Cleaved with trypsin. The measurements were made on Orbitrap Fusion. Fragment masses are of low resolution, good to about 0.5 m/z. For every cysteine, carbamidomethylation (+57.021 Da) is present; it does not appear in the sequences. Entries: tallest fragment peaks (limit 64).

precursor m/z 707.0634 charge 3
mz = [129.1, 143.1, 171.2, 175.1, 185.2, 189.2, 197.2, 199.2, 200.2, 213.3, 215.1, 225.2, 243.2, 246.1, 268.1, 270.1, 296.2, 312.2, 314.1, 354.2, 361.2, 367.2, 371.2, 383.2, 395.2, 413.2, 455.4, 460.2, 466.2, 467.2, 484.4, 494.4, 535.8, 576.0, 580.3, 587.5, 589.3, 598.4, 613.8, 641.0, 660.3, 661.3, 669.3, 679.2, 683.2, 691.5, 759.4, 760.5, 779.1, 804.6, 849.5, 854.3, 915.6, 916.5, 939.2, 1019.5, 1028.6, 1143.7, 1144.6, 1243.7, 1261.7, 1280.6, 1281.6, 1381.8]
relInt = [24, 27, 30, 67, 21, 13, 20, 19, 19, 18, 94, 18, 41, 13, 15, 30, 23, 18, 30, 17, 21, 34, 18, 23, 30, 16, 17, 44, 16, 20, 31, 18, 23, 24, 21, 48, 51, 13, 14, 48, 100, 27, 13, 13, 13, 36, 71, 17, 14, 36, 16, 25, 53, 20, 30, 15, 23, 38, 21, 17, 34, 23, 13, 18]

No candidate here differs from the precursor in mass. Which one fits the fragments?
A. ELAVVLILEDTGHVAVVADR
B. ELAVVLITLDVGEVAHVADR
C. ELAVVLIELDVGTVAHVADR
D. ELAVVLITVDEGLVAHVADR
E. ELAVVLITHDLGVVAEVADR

ELAVVLITHDLGVVAEVADR, listed as E.

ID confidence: confident
Fragment annotation: 660.3 y(6) | 215.1 a(2) | 759.4 y(7) | 175.1 y(1) | 915.6 y(9) or b(18) 2+ | 589.3 y(5) | 641.0 y(12) 2+ | 460.2 y(4) | 243.2 b(2) | 1143.7 y(11) | 691.5 y(13) 2+ | 804.6 y(15) 2+ | 1261.7 b(12) | 395.2 b(4)-H2O | 939.2 y(18) 2+ | 314.1 b(3) | 661.3 y(6) isotope | 854.3 y(16) 2+ | 1280.6 y(12) | 296.2 b(3)-H2O | 1028.6 y(10) | 361.2 y(3) | 1144.6 y(11) isotope | 1381.8 y(13) | 225.2 b(2)-H2O | 494.4 b(5)-H2O | 1243.7 b(12)-H2O | 760.5 y(7) isotope | 413.2 b(4) | 1281.6 y(12) isotope